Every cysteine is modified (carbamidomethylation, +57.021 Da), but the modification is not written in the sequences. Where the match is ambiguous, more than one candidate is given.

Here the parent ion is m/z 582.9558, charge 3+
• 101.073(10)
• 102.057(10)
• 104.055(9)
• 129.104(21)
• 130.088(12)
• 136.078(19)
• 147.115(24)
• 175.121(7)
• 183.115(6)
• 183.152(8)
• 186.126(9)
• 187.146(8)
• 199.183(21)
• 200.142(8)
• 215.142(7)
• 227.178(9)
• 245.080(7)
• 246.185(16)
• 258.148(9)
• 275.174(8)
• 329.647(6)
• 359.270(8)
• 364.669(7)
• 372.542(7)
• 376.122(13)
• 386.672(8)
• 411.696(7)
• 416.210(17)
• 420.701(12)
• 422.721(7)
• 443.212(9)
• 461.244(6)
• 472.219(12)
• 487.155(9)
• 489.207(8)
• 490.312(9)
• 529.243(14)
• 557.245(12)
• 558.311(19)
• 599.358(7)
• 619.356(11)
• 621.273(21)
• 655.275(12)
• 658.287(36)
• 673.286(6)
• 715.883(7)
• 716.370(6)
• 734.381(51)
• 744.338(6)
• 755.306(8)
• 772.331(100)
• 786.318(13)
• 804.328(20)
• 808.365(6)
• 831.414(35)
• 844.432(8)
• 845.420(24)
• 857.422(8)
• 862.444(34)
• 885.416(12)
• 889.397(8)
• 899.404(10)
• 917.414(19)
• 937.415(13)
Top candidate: AREN(deam)GENIQDEMLVK
Match confidence: probable, 95%
Precursor mass error: +11.5 ppm
Bond coverage: 11 of 14
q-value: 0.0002
From protein: ATP synthase subunit b (atpF, A0AAW9JYK0)
Neutral mass: 1745.846 Da
Order not shown by the fragments: A1-N4
Assignments: 101.073 is imm(Q), 102.057 is imm(E), 104.055 is imm(M), 129.104 is y_1-H2O, 130.088 is y_1-NH3, 147.115 is y_1, 245.080 is internal-EN(deam), 246.185 is y_2, 329.647 is b_6²⁺, 359.270 is y_3, 376.122 is internal-DEM, 386.672 is b_7²⁺, 422.721 is y_7-H2O²⁺, 443.212 is b_8²⁺, 472.219 is b_4, 489.207 is internal-DEML, 490.312 is y_4, 529.243 is b_5, 619.356 is y_5, 658.287 is b_6, 716.370 is y_6-H2O, 734.381 is y_6, 744.338 is a_7, 755.306 is b_7-NH3, 772.331 is b_7, 844.432 is y_7-H2O, 845.420 is y_7-NH3, 857.422 is a_8, 862.444 is y_7, 885.416 is b_8

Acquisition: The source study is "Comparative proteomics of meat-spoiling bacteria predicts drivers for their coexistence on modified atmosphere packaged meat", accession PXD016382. Conditions of this sample: material: bacterial cells; medium: meat simulation medium; time: exponential growth phase. Digestion protease: trypsin. The spectra come from Q Exactive HF-X, and fragmentation was by HCD.